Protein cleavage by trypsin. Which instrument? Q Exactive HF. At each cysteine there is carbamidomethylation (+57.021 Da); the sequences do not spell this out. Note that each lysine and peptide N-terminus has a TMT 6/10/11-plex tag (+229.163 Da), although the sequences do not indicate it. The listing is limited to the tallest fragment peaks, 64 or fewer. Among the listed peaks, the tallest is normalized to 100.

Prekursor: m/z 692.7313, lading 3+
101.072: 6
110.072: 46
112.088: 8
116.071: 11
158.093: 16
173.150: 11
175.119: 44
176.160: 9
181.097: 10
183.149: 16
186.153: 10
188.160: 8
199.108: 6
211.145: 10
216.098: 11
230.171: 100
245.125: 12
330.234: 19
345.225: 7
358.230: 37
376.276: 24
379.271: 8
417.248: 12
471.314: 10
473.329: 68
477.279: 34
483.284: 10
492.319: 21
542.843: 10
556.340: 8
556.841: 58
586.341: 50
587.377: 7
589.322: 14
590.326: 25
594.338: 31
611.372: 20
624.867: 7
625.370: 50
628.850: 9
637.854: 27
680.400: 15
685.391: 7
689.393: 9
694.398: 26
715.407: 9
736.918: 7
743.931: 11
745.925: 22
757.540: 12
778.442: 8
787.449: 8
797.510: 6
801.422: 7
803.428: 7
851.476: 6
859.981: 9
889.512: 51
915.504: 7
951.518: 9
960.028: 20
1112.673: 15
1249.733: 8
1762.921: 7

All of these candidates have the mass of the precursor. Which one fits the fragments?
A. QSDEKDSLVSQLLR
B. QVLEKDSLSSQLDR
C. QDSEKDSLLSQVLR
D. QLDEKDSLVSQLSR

D

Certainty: 99%
Labelled peaks: y1 = 175.119; y5 = 590.326; y6 = 689.393; y8 = 889.512; y11²⁺ = 745.925; y13²⁺ = 859.981; b1 = 358.230; b2 = 471.314; b3 = 586.341; b6²⁺ = 594.338; b7²⁺ = 637.854; b8²⁺ = 694.398; b9²⁺ = 743.931; b10²⁺ = 787.449; b11²⁺ = 851.476; y1-NH3 = 158.093; y2-NH3 = 245.125; y11-H2O²⁺ = 736.918; b7-H2O²⁺ = 628.850; b8-H2O²⁺ = 685.391; b10-H2O²⁺ = 778.442; a1 = 330.234; imm Q = 101.072; imm R-NH3 = 112.088; whole tag = 230.171